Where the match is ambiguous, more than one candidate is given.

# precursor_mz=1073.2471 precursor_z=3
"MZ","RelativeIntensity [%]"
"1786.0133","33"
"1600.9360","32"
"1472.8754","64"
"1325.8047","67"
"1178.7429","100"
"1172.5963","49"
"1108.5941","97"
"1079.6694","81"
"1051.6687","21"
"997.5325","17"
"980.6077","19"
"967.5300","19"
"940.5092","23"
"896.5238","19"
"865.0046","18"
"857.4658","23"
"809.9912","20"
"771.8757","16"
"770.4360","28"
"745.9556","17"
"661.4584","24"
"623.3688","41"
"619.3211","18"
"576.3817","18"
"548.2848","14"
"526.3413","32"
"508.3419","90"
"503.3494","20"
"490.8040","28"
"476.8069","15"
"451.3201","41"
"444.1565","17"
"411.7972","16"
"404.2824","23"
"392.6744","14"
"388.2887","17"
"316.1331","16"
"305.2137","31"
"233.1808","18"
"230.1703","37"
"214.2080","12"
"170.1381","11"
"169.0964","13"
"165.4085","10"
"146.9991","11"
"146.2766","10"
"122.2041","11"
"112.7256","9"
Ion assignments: b5 at 1178.7429; y8-CH4SO at 1108.5941; y2 at 508.3419; b4 at 1079.6694; b6 at 1325.8047; b7 at 1472.8754; y8 at 1172.5963; y1 at 451.3201; y3 at 623.3688; b10 at 1786.0133; b8 at 1600.9360; whole tag at 305.2137; y4 at 770.4360; b3^2 at 490.8040; y6-CH4SO at 940.5092; y5 at 857.4658; a4 at 1051.6687; b3 at 980.6077; b9^2 at 865.0046; int PAM[Oxidation] at 316.1331; int PA at 169.0964
Proposed sequence: [TMTpro]-K[TMTpro]ENVVFFQQGM[Oxidation]LPAM[Oxidation]SFDGK[TMTpro]
Confidence: 99%
Lower-ranked matches: n/a
Mods: a TMTpro tag on the N-terminus, a TMTpro tag on K1, oxidation on M11, oxidation on M15 and a TMTpro tag on K20; Chemical formula: C127[13C]21H232N28[15N]6O40S2; Calculated mass: 3216.7133 Da; Error: +1.9 ppm; Share of listed intensity explained: 66%; Cleavages seen: 14 of 19; From protein: UDP-N-acetylhexosamine pyrophosphorylase (Uap1, Q91YN5); Protein positions: 188-207; Precursor neutral mass: 3216.719 Da

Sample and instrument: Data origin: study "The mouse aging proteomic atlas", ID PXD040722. The sample was taken from Mus musculus. Sample details: strain: C57BL/6J; genotype: wild type; mixed in run: ages 6, 15, 24 and 30 months. Digestion was done with trypsin. The experiment used Orbitrap Fusion Lumos as its mass spectrometer.